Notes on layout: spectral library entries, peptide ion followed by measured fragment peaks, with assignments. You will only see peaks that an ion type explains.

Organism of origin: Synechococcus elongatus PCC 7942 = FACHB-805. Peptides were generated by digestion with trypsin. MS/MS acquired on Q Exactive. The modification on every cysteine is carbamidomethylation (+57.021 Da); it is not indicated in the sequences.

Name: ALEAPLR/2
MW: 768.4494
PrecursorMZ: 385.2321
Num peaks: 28
102.055 5 Imm-E
112.087 3 Imm-R-NH3
141.102 2 AP-CO internal
157.108 3 y(1)-H2O
157.133 100 a(2)
158.092 5 y(1)-NH3
169.097 2 AP internal
173.092 6 EA-CO internal
175.119 38 y(1)
183.077 1 EA-H2O internal
183.149 10 PL-CO internal
185.128 26 b(2)
201.087 3 EA internal
211.144 8 PL internal
215.139 5 LE-CO internal
243.134 6 LE internal
271.176 5 y(2)-NH3
280.129 3 EAP-H2O internal
288.203 4 y(2)
298.139 2 EAP internal
314.170 2 b(3)
368.229 20 y(3)-NH3
438.282 1 y(4)-H2O
439.265 4 y(4)-NH3
456.293 42 y(4)
567.325 10 y(5)-H2O
585.335 63 y(5)
698.416 2 y(6)
How sure: 99%

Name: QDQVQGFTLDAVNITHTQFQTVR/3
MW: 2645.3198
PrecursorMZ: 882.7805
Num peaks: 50
101.071 72 a(1)
110.072 18 Imm-H
120.081 30 Imm-F
175.119 24 y(1)
186.087 8 QG internal
187.071 7 DA internal
187.144 11 TL-CO internal
200.139 14 QV-CO internal
205.097 8 GF internal
214.118 7 VN internal
215.139 9 TL internal
216.098 9 a(2)
226.082 27 b(2)-H2O
227.066 32 b(2)-NH3
228.134 15 QV internal
244.093 64 b(2)
274.187 7 y(2)
285.156 9 VQG internal
288.134 11 GFT-H2O internal
306.145 15 GFT internal
330.165 16 TLD internal
333.155 8 QGF internal
354.140 30 b(3)-H2O
355.124 100 b(3)-NH3
372.151 63 b(3)
375.235 10 y(3)
453.209 16 b(4)-H2O
454.191 14 b(4)-NH3
471.220 14 b(4)
503.294 9 y(4)
559.289 8 y(9)²⁺
581.268 10 b(5)-H2O
639.273 7 b(6)-NH3
650.362 12 y(5)
672.854 13 y(11)²⁺
757.908 15 y(13)²⁺
778.419 20 y(6)
815.420 8 y(14)²⁺
879.467 39 y(7)
922.486 10 y(16)²⁺
1016.525 46 y(8)
1024.531 12 y(18)²⁺
1080.053 16 y(19)-NH3²⁺
1117.574 67 y(9)
1230.658 20 y(10)
1327.679 7 y(11)-NH3
1344.701 50 y(11)
1443.770 14 y(12)
1514.810 12 y(13)
1629.838 14 y(14)
How sure: 99%